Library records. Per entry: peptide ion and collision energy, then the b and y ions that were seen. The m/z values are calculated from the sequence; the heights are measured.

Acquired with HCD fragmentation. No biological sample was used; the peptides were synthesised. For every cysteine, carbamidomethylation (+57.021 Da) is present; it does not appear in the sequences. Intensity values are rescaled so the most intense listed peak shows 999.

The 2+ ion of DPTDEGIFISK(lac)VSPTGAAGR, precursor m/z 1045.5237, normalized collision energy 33
175.119 177 y1
213.087 86 b2
232.140 60 y2
303.178 104 y3
314.135 261 b3
374.215 51 y4
429.162 181 b4
431.236 95 y5
532.284 42 y6
558.204 158 b5
615.226 446 b6
629.337 448 y7
716.369 739 y8
728.310 359 b7
815.437 334 y9
875.378 217 b8
988.462 84 b9
1015.553 224 y10
1102.585 988 y11
1215.669 484 y12
1362.738 999 y13
1475.822 106 y14
1532.843 252 y15
1661.886 66 y16
1776.913 45 y17

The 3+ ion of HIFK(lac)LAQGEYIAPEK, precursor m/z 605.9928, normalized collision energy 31
147.113 999 y1
251.150 408 b2
276.155 48 y2
299.671 282 b4²⁺
373.208 753 y3
391.732 17 b6²⁺
444.245 679 y4
484.272 180 b8²⁺
548.793 58 b9²⁺
557.329 151 y5
598.335 596 b4
609.822 86 y11²⁺
711.419 243 b5
720.393 329 y6
722.385 220 b12²⁺
782.456 281 b6
783.414 78 y13²⁺
849.435 165 y7
906.457 169 y8
910.515 130 b7
967.536 76 b8
1034.515 101 y9
1096.579 233 b9
1105.552 29 y10
1259.642 18 b10

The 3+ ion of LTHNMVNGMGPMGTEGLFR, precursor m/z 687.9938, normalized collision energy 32
175.119 999 y1
215.139 208 b2
299.144 377 b5²⁺
311.171 139 y5²⁺
322.187 94 y2
352.198 76 b3
434.211 58 b8²⁺
435.271 20 y3
466.241 45 b4
492.293 188 y4
499.731 12 b9²⁺
504.253 271 y9²⁺
528.242 12 b10²⁺
576.768 19 b11²⁺
597.281 400 b5
621.336 203 y5
642.288 60 b12²⁺
696.350 122 b6
779.405 697 y7
810.393 56 b7
867.414 65 b8
910.445 358 y8
998.455 208 b9
1007.498 242 y9
1055.476 270 b10
1064.519 300 y10

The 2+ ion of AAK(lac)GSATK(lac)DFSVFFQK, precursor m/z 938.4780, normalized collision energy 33
143.081 76 b2
147.113 416 y1
275.171 280 y2
343.198 789 b3
400.219 103 b4
422.240 493 y3
487.251 66 b5
558.288 90 b6
569.308 999 y4
668.377 185 y5
755.409 346 y6
902.477 282 y7
1017.504 425 y8
1217.620 325 y9
1318.668 352 y10
1389.705 232 y11
1476.737 153 y12
1533.758 526 y13

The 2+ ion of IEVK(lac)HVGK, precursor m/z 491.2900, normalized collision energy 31
147.113 521 y1
204.134 576 y2
243.134 885 b2
303.203 233 y3
320.692 12 y5²⁺
342.202 101 b3
370.227 303 y6²⁺
389.727 11 b6²⁺
434.748 114 y7²⁺
440.262 351 y4
542.318 46 b4
640.378 526 y5
679.377 62 b5
739.446 999 y6
778.446 49 b6
868.489 720 y7

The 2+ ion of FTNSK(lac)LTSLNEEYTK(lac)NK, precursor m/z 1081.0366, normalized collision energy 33
147.113 468 y1
261.156 733 y2
450.198 380 b4
461.272 698 y3
562.320 999 y4
725.383 509 y5
854.425 411 y6
983.468 686 y7
1097.511 653 y8
1398.675 816 y11

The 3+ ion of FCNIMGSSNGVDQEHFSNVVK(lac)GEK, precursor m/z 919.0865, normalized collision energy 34
147.113 740 y1
333.177 999 y3
533.293 950 y4
632.361 368 y5
872.929 374 y15²⁺
932.505 867 y8
1045.493 497 y19²⁺
1079.573 755 y9
1111.013 951 y20²⁺
1167.555 327 y21²⁺
1216.632 805 y10
1588.760 480 y13

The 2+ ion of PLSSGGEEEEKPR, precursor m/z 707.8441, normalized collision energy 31
175.119 105 y1
211.144 557 b2
272.172 234 y2
298.176 275 b3
385.208 53 b4
400.267 159 y3
442.230 18 b5
458.722 1 y7²⁺
487.233 16 y8²⁺
499.251 2 b6
515.744 59 y9²⁺
529.309 74 y4
559.260 87 y10²⁺
602.776 368 y11²⁺
620.788 4 b12²⁺
628.294 28 b7
658.352 92 y5
659.318 171 y12²⁺
757.336 17 b8
787.394 101 y6
886.379 21 b9
916.437 52 y7
973.458 144 y8
1015.421 19 b10
1030.480 274 y9
1117.512 312 y10
1143.516 32 b11
1204.544 999 y11
1240.569 6 b12
1317.628 152 y12